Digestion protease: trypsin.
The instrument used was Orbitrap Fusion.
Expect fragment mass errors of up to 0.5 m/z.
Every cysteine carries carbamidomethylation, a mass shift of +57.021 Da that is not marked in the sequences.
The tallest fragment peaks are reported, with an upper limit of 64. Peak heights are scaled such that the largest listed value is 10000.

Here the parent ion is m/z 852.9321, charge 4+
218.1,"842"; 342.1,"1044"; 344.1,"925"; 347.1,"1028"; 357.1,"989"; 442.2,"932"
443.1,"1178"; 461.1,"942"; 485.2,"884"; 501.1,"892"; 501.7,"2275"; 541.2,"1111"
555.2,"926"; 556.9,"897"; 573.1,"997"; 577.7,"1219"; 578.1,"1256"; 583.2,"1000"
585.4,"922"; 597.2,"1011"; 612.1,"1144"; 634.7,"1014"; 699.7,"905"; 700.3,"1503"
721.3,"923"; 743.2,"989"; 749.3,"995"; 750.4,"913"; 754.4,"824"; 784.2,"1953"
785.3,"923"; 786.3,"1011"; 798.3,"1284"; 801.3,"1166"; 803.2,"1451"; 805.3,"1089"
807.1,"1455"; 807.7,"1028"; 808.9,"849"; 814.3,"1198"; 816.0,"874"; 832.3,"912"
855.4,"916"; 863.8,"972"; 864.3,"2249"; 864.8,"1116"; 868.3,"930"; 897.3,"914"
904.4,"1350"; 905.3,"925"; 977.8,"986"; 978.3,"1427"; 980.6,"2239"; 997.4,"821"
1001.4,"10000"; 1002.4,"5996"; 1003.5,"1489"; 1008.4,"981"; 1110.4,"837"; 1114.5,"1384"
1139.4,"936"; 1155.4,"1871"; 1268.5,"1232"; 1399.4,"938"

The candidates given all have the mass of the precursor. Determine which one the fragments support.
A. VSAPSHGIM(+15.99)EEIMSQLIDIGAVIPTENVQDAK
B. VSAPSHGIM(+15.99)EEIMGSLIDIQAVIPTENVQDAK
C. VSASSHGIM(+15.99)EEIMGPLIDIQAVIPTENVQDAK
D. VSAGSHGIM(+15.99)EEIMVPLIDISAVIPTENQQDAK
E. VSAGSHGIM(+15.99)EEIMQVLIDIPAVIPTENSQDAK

Option A. Matching b and y ions: 17 for A, 13 for B, 8 for C, 5 for D and 4 for E.

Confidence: very likely, 90%
Next best: VSAPSHGIMEEIM(+15.99)SQLIDIGAVIPTENVQDAK (long shot, 10%)
Marked peaks (best match): {"1001.4": "y9", "1002.4": "y9 13C", "864.3": "b16 2+", "803.2": "y7", "978.3": "b18 2+", "1114.5": "y10", "904.4": "y8", "577.7": "b11 2+", "443.1": "y4-H2O", "786.3": "y7-NH3", "749.3": "b8", "743.2": "b14 2+", "461.1": "y4", "442.2": "b5", "905.3": "y8 13C", "699.7": "b13 2+", "218.1": "y2"}